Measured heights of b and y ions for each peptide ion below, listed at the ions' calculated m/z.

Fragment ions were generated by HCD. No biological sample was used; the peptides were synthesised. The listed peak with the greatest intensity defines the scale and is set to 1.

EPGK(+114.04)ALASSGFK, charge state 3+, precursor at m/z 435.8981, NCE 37
147.113/0.450 y1,294.181/0.360 y2,351.203/0.380 y3,438.235/0.540 y4,478.246/0.020 b9(2+),525.267/0.850 y5
526.262/0.180 b4,580.291/0.080 b11(2+),596.304/1.000 y6,597.299/0.260 b5,709.388/0.160 y7,710.383/0.070 b6
780.425/0.140 y8,781.420/0.040 b7

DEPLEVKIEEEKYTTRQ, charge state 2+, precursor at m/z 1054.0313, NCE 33
147.076/0.070 y1,245.077/0.260 b2,303.178/0.040 y2,342.130/0.390 b3,404.225/0.110 y3,455.214/0.230 b4
505.273/0.170 y4,584.256/0.450 b5,648.825/0.100 y10(2+),668.336/0.240 y5,683.325/0.190 b6,712.873/0.260 y11(2+)
762.407/0.260 y12(2+),796.431/0.250 y6,811.420/0.030 b7,826.928/0.160 y13(2+),883.470/0.050 y14(2+),924.504/0.140 b8
925.474/0.260 y7,931.997/1.000 y15(2+),980.997/0.080 b16(2+),996.518/0.170 y16(2+),1053.546/0.220 b9,1054.516/0.860 y8
1183.559/0.660 y9,1296.643/0.620 y10,1424.738/0.420 y11,1523.806/0.140 y12

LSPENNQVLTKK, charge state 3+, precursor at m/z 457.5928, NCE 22
201.123/0.160 b2,489.340/0.030 y4,537.301/0.010 y9(2+),585.828/1.000 y10(2+),588.408/0.010 y5,629.344/0.160 y11(2+)

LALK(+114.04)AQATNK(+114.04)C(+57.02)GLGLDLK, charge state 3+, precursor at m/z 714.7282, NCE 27
147.113/0.310 y1,185.128/0.800 b2,260.197/0.850 y2,298.213/0.130 b3,375.224/0.330 y3,488.308/0.090 y4
540.350/0.330 b4,545.329/0.540 y5,559.305/0.290 y9(2+),611.388/0.230 b5,616.327/0.230 y10(2+),634.359/0.160 b10(2+)
666.851/0.240 y11(2+),702.369/0.200 y12(2+),739.446/0.130 b6,766.398/0.170 y13(2+),801.917/0.710 y14(2+),810.483/0.140 b7
875.466/1.000 y8,922.986/0.910 y15(2+),941.994/0.140 b16(2+),979.528/0.790 y16(2+),1015.047/0.360 y17(2+),1117.603/0.200 y9
1231.646/0.180 y10,1332.694/0.150 y11,1403.731/0.090 y12